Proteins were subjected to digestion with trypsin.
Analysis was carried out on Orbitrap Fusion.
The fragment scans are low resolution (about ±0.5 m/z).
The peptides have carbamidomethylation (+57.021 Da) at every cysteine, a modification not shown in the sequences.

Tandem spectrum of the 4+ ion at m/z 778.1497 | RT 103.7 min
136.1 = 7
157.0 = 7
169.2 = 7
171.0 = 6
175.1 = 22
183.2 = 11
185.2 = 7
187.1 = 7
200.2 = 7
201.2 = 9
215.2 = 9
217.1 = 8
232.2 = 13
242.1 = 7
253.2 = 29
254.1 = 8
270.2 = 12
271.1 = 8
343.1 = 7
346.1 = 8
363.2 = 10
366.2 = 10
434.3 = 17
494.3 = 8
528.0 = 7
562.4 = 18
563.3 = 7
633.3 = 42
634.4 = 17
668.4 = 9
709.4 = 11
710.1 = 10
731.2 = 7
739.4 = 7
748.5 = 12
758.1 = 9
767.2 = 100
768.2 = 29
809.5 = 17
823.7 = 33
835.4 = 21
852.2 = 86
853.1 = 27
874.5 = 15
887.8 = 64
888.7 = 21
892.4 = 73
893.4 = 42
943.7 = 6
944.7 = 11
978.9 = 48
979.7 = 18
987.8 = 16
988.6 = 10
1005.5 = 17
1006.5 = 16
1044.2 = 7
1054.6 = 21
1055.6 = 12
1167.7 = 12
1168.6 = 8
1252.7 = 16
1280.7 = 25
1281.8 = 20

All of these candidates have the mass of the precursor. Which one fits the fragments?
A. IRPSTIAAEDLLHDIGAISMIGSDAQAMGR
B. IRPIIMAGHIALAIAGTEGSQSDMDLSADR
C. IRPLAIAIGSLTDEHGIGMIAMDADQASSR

A, sequence IRPSTIAAEDLLHDIGAISMIGSDAQAMGR. Compare the matched b and y ions: 26 for A, 9 for B and 4 for C.

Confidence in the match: secure, 99%
What each peak is:
y(1)	175.1
y(2)-NH3	215.2
y(2)	232.2
a(2)	242.1
b(2)-NH3	253.2
b(2)	270.2
y(3)-NH3	346.1
y(3)	363.2
y(4)	434.3
b(10)++	528.0
y(5)	562.4
y(5) iso1	563.3
y(6)	633.3
y(6) iso1	634.4
b(6)	668.4
b(13)++	709.4
b(7)	739.4
y(7)	748.5
b(14)++	767.2
b(15)++	823.7
y(8)	835.4
b(16)++	852.2
b(17)++	887.8
y(9)	892.4
y(9) iso1	893.4
b(19)++	987.8
y(10)	1005.5
b(20)-H2O++	1044.2
b(10)	1054.6
b(10) iso1	1055.6
b(11)	1167.7
b(11) iso1	1168.6
b(12)	1280.7
b(12) iso1	1281.8